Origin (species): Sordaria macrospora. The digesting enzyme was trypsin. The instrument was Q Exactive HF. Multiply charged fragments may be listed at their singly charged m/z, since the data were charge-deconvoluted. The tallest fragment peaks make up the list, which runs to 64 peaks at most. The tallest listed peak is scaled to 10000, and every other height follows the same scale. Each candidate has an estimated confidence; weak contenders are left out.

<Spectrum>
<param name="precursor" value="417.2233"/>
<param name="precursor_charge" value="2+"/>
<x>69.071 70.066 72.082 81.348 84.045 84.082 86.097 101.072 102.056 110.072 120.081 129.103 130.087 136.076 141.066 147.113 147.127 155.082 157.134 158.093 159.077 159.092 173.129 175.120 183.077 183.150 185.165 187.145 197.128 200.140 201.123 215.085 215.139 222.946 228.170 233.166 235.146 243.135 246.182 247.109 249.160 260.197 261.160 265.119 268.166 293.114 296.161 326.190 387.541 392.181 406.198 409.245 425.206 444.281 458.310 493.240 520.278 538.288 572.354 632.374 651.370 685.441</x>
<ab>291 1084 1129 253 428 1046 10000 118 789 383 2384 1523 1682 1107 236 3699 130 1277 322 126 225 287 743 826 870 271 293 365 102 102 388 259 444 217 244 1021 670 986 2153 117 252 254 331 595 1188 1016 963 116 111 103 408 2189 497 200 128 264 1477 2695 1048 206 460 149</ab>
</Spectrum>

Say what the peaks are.
72.082 = imm V, 84.045 = a1, 84.082 = imm K-NH3, 86.097 = imm L/I, 101.072 = imm Q, 102.056 = imm E, 129.103 = y1-H2O, 130.087 = y1-NH3, 136.076 = imm Y, 147.113 = y1, 155.082 = a2, 183.077 = b2, 215.139 = int IE-CO, 228.170 = y2-H2O, 243.135 = int IE, 246.182 = y2, 265.119 = int EY-CO, 268.166 = a3, 293.114 = int EY, 296.161 = b3, 326.190 = y5++, 392.181 = int EYV, 406.198 = int IEY, 409.245 = y3, 425.206 = b4, 520.278 = y4-H2O, 538.288 = y4, 651.370 = y5

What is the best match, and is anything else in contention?
1) [Gln->pyro-Glu]-QAIEYVK, probability 0.99

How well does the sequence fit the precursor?
theoretical_mz=417.2238; error=-1.2 ppm.

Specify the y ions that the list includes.
y1, y2, y3, y4 and y5.